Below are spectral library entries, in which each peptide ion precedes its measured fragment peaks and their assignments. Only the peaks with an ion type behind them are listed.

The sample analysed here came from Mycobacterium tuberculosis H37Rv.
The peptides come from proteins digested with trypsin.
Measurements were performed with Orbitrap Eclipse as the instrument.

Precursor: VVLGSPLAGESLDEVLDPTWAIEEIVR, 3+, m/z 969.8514
159.091 9 imm W
171.113 6 int. LG
171.149 11 a2+
175.119 9 y1+
199.107 5 int. PT
199.144 10 b2+
229.118 4 int. LD
245.077 10 int. DE
274.187 5 y2+
316.151 5 int. SLD
339.203 13 int. PLAG
387.272 6 y3+
438.272 4 b5-H2O+
445.195 4 int. ESLD
456.222 5 int. PTWA
456.283 7 b5+
468.248 6 int. PLAGE
516.315 9 y4+
555.279 4 int. PLAGES
569.309 6 int. PTWAI
607.333 14 y10++
645.358 18 y5+
666.418 5 b7+
719.444 4 b8-H2O+
737.454 9 b8+
758.442 24 y6+
829.479 40 y7+
923.522 9 b10+
992.542 4 b11-H2O+
1010.552 5 b11+
1015.558 25 y8+
1116.606 13 y9+
1123.646 4 b12+
1195.646 7 y10-H2O+
1213.659 100 y10+
1238.663 6 b13+
1328.686 36 y11+
1367.705 9 b14+
1441.771 14 y12+
ID confidence: 99%

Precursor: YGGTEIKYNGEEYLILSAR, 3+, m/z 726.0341
136.076 100 imm Y
175.119 43 y1+
193.098 9 a2+
221.092 16 b2+
333.189 31 y3+
446.274 76 y4+
559.358 98 y5+
621.293 12 b6+
662.301 14 b12-H2O++
671.304 14 b12++
672.443 56 y6+
749.376 11 b7+
778.413 12 y13++
835.498 33 y7+
964.541 23 y8+
998.498 10 y18-NH3++
1007.025 12 y18++
1093.604 14 y9+
1150.606 16 y10+
1264.656 17 y11+
1341.598 18 b12+
1427.726 14 y12+
ID confidence: 99%